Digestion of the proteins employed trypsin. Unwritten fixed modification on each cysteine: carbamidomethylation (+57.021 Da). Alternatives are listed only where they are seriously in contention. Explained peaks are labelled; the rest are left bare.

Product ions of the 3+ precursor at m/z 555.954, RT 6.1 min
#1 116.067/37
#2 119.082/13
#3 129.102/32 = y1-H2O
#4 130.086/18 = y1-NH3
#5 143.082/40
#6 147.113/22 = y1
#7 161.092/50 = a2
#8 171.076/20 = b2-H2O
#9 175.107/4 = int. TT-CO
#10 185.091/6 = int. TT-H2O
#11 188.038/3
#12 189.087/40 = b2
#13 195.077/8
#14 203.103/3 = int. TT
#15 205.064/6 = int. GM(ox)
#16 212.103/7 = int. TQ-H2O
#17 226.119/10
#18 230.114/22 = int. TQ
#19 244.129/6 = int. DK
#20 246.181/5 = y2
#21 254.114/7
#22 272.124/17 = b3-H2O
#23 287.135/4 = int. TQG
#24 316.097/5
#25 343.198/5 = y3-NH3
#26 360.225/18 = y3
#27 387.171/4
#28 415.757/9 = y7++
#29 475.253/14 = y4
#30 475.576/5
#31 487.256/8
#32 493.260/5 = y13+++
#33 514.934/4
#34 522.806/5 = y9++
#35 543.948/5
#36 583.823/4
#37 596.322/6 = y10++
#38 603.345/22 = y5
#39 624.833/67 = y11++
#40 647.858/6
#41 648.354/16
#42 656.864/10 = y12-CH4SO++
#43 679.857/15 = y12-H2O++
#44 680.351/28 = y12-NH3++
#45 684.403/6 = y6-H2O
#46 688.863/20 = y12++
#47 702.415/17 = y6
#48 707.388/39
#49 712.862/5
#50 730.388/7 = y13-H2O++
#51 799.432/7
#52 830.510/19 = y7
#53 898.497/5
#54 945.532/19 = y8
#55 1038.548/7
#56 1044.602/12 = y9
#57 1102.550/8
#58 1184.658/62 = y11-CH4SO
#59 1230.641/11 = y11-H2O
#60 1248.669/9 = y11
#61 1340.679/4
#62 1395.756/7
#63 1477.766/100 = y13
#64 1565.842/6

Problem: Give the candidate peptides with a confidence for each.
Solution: STTQGM(ox)VDKVKDNVK (99%)